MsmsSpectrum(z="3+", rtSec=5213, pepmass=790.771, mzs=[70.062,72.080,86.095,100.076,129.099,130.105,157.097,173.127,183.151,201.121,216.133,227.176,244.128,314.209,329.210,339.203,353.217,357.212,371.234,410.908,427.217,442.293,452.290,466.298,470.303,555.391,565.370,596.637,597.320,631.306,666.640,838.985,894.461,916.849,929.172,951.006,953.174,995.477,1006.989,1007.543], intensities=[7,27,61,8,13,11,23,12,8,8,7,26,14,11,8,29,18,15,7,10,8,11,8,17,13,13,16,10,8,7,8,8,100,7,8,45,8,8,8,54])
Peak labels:
* 631.306 = y6+
* 894.461 = y17++
* 951.006 = y18++
* 1007.543 = y19++
* 157.097 = b2+
* 244.128 = b3+
* 357.212 = b4+
* 470.303 = b5+
* 339.203 = b4-H2O+
* 452.290 = b5-H2O+
* 565.370 = b6-H2O+
* 216.133 = a3+
* 173.127 = internal SI-CO
* 201.121 = internal SI
* 227.176 = internal IL
* 314.209 = internal SIL
* 427.217 = internal LPTD
* 70.062 = imm P
* 72.080 = imm V
* 86.095 = imm L/I
Peptide matches:
1. GVSILLPTDVVIADKFAPDANSK (probable, 90%)
Elemental formula: C107H176N26O34; Calculated monoisotopic mass: 2369.2842 Da; Backbone bonds with an ion: 6 of 22; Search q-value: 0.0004; Protein match: Phosphoglycerate kinase (L484_003013, W9QWX1); Neutral mass: 2369.291 Da; Order not shown by the fragments: G1-V2, P7-A17, P18-K23

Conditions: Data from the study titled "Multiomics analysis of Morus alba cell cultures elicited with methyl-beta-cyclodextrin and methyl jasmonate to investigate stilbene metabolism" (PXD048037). organism=Morus alba. Sample details: material: suspension culture cells; extract: total protein, phenol extraction, tryptic digest. enzyme=trypsin. MS instrument: 6550 iFunnel Q-TOF LC/MS | fragmentation: CID.